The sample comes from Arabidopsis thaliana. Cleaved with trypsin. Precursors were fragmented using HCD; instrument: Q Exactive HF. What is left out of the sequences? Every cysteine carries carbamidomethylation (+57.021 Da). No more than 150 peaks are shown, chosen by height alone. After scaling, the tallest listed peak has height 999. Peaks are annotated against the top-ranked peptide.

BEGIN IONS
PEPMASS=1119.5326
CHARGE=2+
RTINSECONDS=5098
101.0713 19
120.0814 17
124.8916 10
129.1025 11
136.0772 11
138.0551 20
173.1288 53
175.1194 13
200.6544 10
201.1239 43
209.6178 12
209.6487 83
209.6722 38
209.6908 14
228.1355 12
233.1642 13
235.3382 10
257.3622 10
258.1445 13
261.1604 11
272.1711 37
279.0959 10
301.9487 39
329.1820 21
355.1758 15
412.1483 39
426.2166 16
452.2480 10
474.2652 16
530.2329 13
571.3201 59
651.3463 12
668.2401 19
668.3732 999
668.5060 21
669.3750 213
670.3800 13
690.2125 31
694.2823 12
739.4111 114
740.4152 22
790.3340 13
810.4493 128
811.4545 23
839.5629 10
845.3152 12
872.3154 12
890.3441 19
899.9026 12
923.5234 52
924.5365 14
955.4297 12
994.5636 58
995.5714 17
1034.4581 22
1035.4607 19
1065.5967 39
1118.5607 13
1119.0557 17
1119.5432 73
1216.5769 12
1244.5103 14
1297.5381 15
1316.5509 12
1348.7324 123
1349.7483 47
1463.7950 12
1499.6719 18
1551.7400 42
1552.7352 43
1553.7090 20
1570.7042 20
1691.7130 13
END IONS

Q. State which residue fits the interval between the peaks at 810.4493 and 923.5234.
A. Delta = 113.0741; match: leucine or isoleucine (L/I) (residue mass 113.0841).

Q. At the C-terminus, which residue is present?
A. Residue: arginine (R).

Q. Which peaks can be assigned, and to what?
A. 668.37: y6, 669.38: y6 13C, 810.45: y8, 1348.73: y13, 739.41: y7, 1119.54: parent^2, 571.32: y5, 994.56: y10, 173.13: a2, 923.52: y9, 201.12: b2, 1065.60: y11, 811.45: y8 13C, 740.42: y7 13C, 329.18: b3, 1570.70: b15, 890.34: b8, 101.07: imm Q, 1499.67: b14, 995.57: y10 13C, 474.27: y4, 426.22: internal PWAA, 355.18: internal PWA, 1297.54: b12-H2O, 1244.51: b11, 670.38: y6 13C2, 175.12: y1, 651.35: y6-NH3, 228.14: internal VQ

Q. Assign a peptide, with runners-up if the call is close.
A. TVQSDDEDPWAAIAAPPPTTR
Estimated confidence: confident

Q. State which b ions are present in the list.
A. b2, b3, b8, b11, b14 and b15.

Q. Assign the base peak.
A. Identity of m/z 668.3732: y6 - the last 6 residues (PPPTTR), charge 1+.

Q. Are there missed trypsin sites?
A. Missed cleavages: none.

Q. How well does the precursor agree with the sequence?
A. The calculated m/z is 1119.5373, so the error is -4.2 ppm.